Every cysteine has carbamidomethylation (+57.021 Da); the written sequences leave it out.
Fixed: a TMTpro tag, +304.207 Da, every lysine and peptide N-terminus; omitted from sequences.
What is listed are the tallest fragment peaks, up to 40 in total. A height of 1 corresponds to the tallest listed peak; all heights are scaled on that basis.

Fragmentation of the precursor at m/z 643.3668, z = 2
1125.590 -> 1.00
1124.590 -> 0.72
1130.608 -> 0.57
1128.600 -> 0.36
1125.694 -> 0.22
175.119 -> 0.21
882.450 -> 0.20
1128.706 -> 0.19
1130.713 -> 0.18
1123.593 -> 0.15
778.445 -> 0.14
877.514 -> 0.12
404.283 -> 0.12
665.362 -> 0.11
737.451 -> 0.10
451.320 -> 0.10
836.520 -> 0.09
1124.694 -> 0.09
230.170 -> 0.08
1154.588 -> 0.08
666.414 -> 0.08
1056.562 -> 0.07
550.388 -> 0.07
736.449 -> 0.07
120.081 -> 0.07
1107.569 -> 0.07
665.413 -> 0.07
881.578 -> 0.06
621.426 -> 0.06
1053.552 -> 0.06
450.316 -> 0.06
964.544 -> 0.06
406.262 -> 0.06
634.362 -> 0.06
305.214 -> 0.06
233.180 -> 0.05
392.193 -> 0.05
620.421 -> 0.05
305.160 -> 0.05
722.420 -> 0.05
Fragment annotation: 175.12 y1 +R | 722.42 y6 | 882.45 y7 +C | 404.28 b1 +V | 665.36 b3 +CT | 778.45 b4 +I | 877.51 b5 +V | 964.54 b6 +S | 305.16 y2-NH3 | 392.19 y3-NH3 | 634.36 precursor-H2O(2+) | 120.08 immonium F | 305.21 whole tag
Call: VCTIVSFR [secure]
Chemical formula: C51[13C]7H97N13[15N]2O15S | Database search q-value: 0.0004 | Specificity: one end was not made by the enzyme

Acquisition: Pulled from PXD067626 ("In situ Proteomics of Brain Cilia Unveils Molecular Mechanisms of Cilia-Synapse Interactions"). In terms of species, the sample is from Mus musculus. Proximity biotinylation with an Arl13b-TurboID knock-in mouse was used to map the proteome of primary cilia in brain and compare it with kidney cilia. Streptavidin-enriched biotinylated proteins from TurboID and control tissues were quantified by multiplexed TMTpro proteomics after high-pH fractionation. Sample details: extract: streptavidin-enriched biotinylated proteins; fraction: fraction 11. Proteins were cut into peptides with trypsin. The fragmentation method was HCD.